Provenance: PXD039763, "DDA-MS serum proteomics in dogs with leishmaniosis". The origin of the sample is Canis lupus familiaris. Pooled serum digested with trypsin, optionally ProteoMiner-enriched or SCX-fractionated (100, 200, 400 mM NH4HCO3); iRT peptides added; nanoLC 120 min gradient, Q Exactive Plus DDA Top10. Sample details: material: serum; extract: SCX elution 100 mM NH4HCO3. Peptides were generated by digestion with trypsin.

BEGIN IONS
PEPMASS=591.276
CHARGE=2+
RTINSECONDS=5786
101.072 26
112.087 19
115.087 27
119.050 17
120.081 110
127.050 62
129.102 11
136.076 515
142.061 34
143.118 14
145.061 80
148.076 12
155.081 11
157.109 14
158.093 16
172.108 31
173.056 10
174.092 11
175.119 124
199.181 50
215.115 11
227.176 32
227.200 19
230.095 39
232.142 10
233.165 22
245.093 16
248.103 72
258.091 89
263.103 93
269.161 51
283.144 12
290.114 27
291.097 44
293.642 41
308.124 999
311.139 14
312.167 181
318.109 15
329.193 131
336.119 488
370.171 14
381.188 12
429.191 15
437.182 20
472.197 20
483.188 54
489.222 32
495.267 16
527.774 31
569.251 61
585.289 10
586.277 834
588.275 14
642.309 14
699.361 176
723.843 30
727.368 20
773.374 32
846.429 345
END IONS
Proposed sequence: [+57.0215]-DYFIPC[+57.0215]PGR (0.75) or D[+57.0215]YFIPC[+57.0215]PGR (0.10)
Ions assigned (first sequence): 175.119 (y1 +R), 232.142 (y2 +G), 329.193 (y3 +P), 489.222 (y4 +C[+57.0215]), 586.277 (y5 +P), 293.642 (y5++), 699.361 (y6 +I), 846.429 (y7 +F), 173.056 (b1 +[+57.0215]-D), 336.119 (b2 +Y), 483.188 (b3 +F), 157.109 (y1-H2O), 158.093 (y1-NH3), 215.115 (y2-NH3), 312.167 (y3-NH3), 472.197 (y4-NH3), 569.251 (y5-NH3), 318.109 (b2-H2O), 145.061 (a1), 308.124 (a2), 155.081 (internal-PG), 230.095 (internal-PC[+57.0215]-CO), 258.091 (internal-PC[+57.0215]), 283.144 (internal-YF-CO), 311.139 (internal-YF), 112.087 (immonium R-NH3), 120.081 (immonium F), 136.076 (immonium Y)